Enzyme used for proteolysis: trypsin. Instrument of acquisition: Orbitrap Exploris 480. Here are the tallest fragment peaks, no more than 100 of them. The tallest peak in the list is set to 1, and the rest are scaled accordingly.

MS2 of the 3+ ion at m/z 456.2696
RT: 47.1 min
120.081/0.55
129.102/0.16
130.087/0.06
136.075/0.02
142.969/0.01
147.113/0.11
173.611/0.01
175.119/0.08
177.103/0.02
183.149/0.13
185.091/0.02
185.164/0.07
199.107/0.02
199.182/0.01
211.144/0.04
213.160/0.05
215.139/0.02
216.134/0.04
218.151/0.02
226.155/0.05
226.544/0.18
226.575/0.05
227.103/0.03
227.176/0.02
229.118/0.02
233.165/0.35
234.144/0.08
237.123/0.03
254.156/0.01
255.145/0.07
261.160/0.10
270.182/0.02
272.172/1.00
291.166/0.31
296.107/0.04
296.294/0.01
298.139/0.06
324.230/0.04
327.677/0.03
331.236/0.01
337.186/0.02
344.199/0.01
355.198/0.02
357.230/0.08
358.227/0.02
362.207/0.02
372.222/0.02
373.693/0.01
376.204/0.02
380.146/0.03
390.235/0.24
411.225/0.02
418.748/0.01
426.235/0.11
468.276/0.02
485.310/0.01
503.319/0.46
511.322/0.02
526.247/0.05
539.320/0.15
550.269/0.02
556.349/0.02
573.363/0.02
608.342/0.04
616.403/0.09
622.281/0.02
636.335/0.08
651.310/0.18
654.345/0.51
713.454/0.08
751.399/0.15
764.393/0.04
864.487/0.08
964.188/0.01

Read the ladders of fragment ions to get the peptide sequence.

The precursor at m/z 456.2696 with charge 3+ has a neutral mass of 1365.787 Da.

y ladder, read from the C-terminal end, beginning with water plus a proton (19.018):
y1 147.113: +128.095 = K
y2 234.144: +87.031 = S
y3 291.166: +57.022 = G
y4 390.235: +99.069 = V
y5 503.319: +113.084 = L/I
y6 616.403: +113.084 = L/I
y7 713.454: +97.051 = P
From: last y ion; to: whole peptide (MH+); difference: 653.34 = a stretch that the mass alone does not identify

Take a proton (1.007) as the start and read the b series from the N-terminus:
b2 226.155: +225.148 = a mass that would fit K + P
b3 355.198: +129.043 = E
b4 426.235: +71.037 = A
b5 539.320: +113.085 = L/I
b6 654.345: +115.025 = D
b7 751.399: +97.054 = P
b8 864.487: +113.088 = L/I

Combined: <gap 225.148>EALDPLLVGSK. These steps give only the mass of each gap. Each L may be isoleucine.

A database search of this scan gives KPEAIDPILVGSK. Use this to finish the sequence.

Gap 225.148 -> KP (225.148)
Calculated mass 1365.787 Da; observed 1365.787 Da.

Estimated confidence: almost certain, 99%
Matched peaks: 654.35 is b6 | 503.32 is y5 | 291.17 is y3 | 390.24 is y4 | 129.10 is y1-H2O | 539.32 is b5 | 751.40 is b7 | 183.15 is internal-PI-CO | 147.11 is y1 | 426.24 is b4 | 261.16 is b5-H2O^2 | 616.40 is y6 | 357.23 is y7^2 | 864.49 is b8 | 636.34 is b6-H2O | 234.14 is y2 | 713.45 is y7 | 185.16 is internal-LV-CO | 298.14 is internal-PEA | 130.09 is y1-NH3 | 526.25 is internal-PEAID | 226.16 is b2 | 213.16 is internal-LV | 216.13 is y2-H2O | 211.14 is internal-PI | 324.23 is internal-PIL | 327.68 is b6^2 | 227.10 is internal-PE | 229.12 is internal-ID | 355.20 is b3 | 337.19 is b3-H2O | 376.20 is b7^2 | 270.18 is internal-LVG | 411.23 is internal-PEAI | 199.11 is internal-PE-CO | 511.32 is a5 | 227.18 is internal-IL | 372.22 is y4-H2O | 485.31 is y5-H2O | 199.18 is internal-IL-CO